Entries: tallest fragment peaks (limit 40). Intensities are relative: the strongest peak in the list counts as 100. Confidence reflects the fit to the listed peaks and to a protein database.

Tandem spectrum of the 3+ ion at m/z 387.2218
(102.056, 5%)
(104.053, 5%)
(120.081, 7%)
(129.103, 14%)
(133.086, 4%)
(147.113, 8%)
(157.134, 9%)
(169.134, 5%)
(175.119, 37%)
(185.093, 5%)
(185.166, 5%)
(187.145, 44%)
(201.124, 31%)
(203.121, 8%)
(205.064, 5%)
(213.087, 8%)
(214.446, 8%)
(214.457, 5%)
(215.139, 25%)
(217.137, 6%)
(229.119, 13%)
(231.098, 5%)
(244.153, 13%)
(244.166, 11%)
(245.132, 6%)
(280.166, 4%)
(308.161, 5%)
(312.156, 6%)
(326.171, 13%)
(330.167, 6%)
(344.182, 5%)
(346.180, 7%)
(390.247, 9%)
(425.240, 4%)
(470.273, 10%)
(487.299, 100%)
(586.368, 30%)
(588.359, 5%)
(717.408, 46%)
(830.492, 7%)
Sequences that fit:
1) VETLMVPSKR (almost certain)
Modifications: none; Calculated monoisotopic mass: 1158.6431 Da; Matched intensity: 81%; Cleavages seen: 7 of 9; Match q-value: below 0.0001; From protein: Kinectin (KTN1, Q86UP2); Protein positions: 181-190; Order taken from the database: V1-E2, S8-K9
Marked peaks:
mz,ion
102.056,immonium E
104.053,immonium M
175.119,y(1)
185.093,int. PS
187.145,int. TL-CO
201.124,a(2)
213.087,int. ET-H2O
215.139,int. TL
217.137,int. LM-CO
229.119,b(2)
231.098,int. ET
244.153,y(4)++
245.132,int. LM
312.156,b(3)-H2O
326.171,int. ETL-H2O
330.167,b(3)
344.182,int. ETL
346.180,int. TLM
390.247,y(3)
425.240,b(4)-H2O
470.273,y(4)-NH3
487.299,y(4)
586.368,y(5)
717.408,y(6)
830.492,y(7)

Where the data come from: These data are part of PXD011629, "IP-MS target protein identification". Sample conditions: material: SDS-PAGE gel band of immunoprecipitate; treatment: immunoprecipitation with monoclonal antibody; extract: antibody pull-down, in-gel digest. Enzyme used for proteolysis: trypsin. Fragmentation: HCD.